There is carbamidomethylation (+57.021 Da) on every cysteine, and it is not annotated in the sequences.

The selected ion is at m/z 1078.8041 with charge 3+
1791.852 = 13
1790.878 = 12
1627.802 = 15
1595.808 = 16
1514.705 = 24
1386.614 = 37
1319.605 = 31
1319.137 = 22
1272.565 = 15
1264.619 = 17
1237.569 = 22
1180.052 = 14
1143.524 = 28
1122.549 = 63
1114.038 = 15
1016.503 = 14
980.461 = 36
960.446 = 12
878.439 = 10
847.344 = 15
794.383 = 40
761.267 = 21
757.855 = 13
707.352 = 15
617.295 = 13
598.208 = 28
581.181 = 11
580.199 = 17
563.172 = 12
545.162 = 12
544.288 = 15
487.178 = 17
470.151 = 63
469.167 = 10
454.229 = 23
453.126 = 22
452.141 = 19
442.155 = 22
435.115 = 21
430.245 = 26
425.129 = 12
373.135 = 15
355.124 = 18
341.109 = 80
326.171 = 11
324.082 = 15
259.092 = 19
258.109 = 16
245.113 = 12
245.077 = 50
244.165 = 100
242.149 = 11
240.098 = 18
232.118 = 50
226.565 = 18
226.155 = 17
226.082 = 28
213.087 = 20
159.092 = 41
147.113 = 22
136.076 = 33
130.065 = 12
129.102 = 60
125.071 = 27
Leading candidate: (-17.03)-QNDEQYDDPDLQYLKNEYWSYNWPK (firm, 99%)
Mods: cyclisation to pyroglutamate on the N-terminus; Calculated mass: 3233.3890 Da; Error: +0.4 ppm; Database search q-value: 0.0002; From protein: Esterase/lipase (Ferpe_1187, H9UCN7); Position in protein: 146-170; Precursor neutral mass: 3233.390 Da; Stretches of unproven order: Q1-N2, P9-D10, L11-Y13
Fragment annotation:
1791.852 = 13 "unassigned"
1790.878 = 12 "unassigned"
1627.802 = 15 "y12"
1595.808 = 16 "unassigned"
1514.705 = 24 "y11"
1386.614 = 37 "y10"
1319.605 = 31 "unassigned"
1319.137 = 22 "unassigned"
1272.565 = 15 "y9"
1264.619 = 17 "unassigned"
1237.569 = 22 "y19++"
1180.052 = 14 "y18++"
1143.524 = 28 "y8"
1122.549 = 63 "y17++"
1114.038 = 15 "y17-NH3++"
1016.503 = 14 "y15++"
980.461 = 36 "y7"
960.446 = 12 "unassigned"
878.439 = 10 "unassigned"
847.344 = 15 "unassigned"
794.383 = 40 "y6"
761.267 = 21 "b6"
757.855 = 13 "y11++"
707.352 = 15 "y5"
617.295 = 13 "internal PDLQY"
598.208 = 28 "b5"
581.181 = 11 "b5-NH3"
580.199 = 17 "b5-H2O"
563.172 = 12 "unassigned"
545.162 = 12 "unassigned"
544.288 = 15 "y4"
487.178 = 17 "internal NDEQ"
470.151 = 63 "b4"
469.167 = 10 "unassigned"
454.229 = 23 "internal PDLQ"
453.126 = 22 "b4-NH3"
452.141 = 19 "b4-H2O"
442.155 = 22 "a4"
435.115 = 21 "unassigned"
430.245 = 26 "y3"
425.129 = 12 "unassigned"
373.135 = 15 "internal DEQ"
355.124 = 18 "internal DEQ-H2O"
341.109 = 80 "b3"
326.171 = 11 "internal PDL"
324.082 = 15 "b3-NH3"
259.092 = 19 "unassigned"
258.109 = 16 "internal EQ"
245.113 = 12 "unassigned"
245.077 = 50 "internal DE"
244.165 = 100 "y2"
242.149 = 11 "internal LQ"
240.098 = 18 "internal EQ-H2O"
232.118 = 50 "unassigned"
226.565 = 18 "unassigned"
226.155 = 17 "y2-H2O"
226.082 = 28 "b2"
213.087 = 20 "internal DP"
159.092 = 41 "immonium W"
147.113 = 22 "y1"
136.076 = 33 "immonium Y"
130.065 = 12 "unassigned"
129.102 = 60 "y1-H2O"
125.071 = 27 "unassigned"

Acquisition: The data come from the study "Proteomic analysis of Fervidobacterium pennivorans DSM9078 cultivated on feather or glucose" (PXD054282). Sample: Fervidobacterium pennivorans DSM 9078. Sample conditions: strain: DSM 9078; genome: CP003260. Protease: trypsin. Acquisition was done on Orbitrap Exploris 480.